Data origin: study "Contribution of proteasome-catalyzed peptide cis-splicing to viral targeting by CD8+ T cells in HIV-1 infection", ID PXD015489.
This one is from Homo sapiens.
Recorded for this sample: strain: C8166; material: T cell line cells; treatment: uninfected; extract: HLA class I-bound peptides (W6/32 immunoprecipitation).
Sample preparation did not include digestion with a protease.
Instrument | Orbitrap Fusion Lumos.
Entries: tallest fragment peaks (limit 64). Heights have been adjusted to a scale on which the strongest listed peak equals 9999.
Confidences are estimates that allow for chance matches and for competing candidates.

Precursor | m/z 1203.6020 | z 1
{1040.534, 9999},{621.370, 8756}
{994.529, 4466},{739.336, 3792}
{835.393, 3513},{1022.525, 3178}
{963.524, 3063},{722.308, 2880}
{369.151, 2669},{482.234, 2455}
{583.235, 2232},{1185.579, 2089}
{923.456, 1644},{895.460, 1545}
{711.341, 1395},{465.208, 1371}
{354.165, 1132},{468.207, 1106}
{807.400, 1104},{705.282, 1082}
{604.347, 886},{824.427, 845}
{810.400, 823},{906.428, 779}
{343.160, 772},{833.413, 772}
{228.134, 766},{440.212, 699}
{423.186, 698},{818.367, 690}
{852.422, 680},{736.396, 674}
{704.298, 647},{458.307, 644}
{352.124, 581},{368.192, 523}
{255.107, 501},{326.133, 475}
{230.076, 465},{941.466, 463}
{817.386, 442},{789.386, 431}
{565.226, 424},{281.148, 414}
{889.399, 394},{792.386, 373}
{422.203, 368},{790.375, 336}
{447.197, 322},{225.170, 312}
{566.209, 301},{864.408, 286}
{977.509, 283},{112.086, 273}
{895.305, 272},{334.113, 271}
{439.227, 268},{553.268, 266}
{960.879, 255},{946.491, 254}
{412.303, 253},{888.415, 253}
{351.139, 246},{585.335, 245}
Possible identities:
1. (-17.03)-QELNDRLAVY, probability 99%
PTMs: cyclisation to pyroglutamate on the N-terminus
Chemical formula: C53H82N14O18
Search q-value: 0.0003
Protein: Prelamin-A/C (LMNA, P02545)
Precursor neutral mass: 1202.595 Da
Annotated peaks: 112.086 -> imm. R-NH3 | 228.134 -> int. LN | 230.076 -> int. ND | 281.148 -> y2 | 343.160 -> int. LND | 354.165 -> b3 | 440.212 -> a4 | 468.207 -> b4 | 565.226 -> b5-H2O | 566.209 -> b5-NH3 | 583.235 -> b5 | 604.347 -> y5-NH3 | 621.370 -> y5 | 711.341 -> a6 | 722.308 -> b6-NH3 | 736.396 -> y6 | 739.336 -> b6 | 824.427 -> a7 | 833.413 -> y7-NH3 | 835.393 -> b7-NH3 | 852.422 -> b7 | 895.460 -> a8 | 906.428 -> b8-NH3 | 923.456 -> b8 | 946.491 -> y8-NH3 | 963.524 -> y8 | 994.529 -> a9 | 1022.525 -> b9 | 1185.579 -> p-H2O